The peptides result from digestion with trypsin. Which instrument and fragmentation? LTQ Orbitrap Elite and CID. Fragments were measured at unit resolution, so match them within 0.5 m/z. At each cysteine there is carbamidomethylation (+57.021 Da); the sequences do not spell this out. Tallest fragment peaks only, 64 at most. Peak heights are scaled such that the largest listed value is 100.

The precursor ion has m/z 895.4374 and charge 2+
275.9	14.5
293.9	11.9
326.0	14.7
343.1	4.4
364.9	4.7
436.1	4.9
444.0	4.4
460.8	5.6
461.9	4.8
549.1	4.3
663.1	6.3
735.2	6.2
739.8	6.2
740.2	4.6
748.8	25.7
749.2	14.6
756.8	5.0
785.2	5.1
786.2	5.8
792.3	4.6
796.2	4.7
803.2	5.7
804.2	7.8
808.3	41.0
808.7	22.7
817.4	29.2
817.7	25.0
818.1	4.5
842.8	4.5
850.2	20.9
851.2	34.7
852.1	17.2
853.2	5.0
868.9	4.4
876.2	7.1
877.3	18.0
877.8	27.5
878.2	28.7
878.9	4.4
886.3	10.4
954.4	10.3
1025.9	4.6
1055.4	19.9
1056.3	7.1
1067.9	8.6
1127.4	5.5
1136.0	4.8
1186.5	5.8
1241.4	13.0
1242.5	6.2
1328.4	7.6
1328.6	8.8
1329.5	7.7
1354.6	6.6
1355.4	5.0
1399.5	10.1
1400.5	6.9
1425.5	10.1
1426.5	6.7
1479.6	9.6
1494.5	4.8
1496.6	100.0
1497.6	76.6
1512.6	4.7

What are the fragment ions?
275.9 -> b3-18, 293.9 -> b3, 364.9 -> y3, 436.1 -> y4, 444.0 -> b5-18, 663.1 -> y6, 735.2 -> b7, 748.8 -> y13(2+), 808.3 -> y14-18(2+) or a8, 817.4 -> y14(2+), 886.3 -> prec-18(2+), 954.4 -> y8, 1055.4 -> y9, 1056.3 -> y9 isotope, 1127.4 -> b10, 1241.4 -> y10 or b11, 1328.6 -> y11, 1329.5 -> y11 isotope, 1354.6 -> b12, 1355.4 -> b12 isotope, 1399.5 -> y12, 1400.5 -> y12 isotope, 1425.5 -> b13, 1426.5 -> b13 isotope, 1479.6 -> y13-17, 1494.5 -> b14-18, 1496.6 -> y13, 1497.6 -> y13 isotope, 1512.6 -> b14

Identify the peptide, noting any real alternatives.
1) GVHPASWTYQNIASMK, probability 99%

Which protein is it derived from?
Leucine--tRNA ligase (leuS, A0A179BS53, Rhizobium leguminosarum), residues 95 to 110 (shared; other genes: 1).

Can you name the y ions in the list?
y3, y4, y6, y8, y9, y11, y12, y13 and y14.

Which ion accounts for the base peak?
For m/z 1496.6, the assignment is y13: the last 13 residues (PASWTYQNIASMK), charge 1+.

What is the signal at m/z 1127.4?
Assignment for m/z 1127.4: b10, i.e. the first 10 residues (GVHPASWTYQ), charge 1+.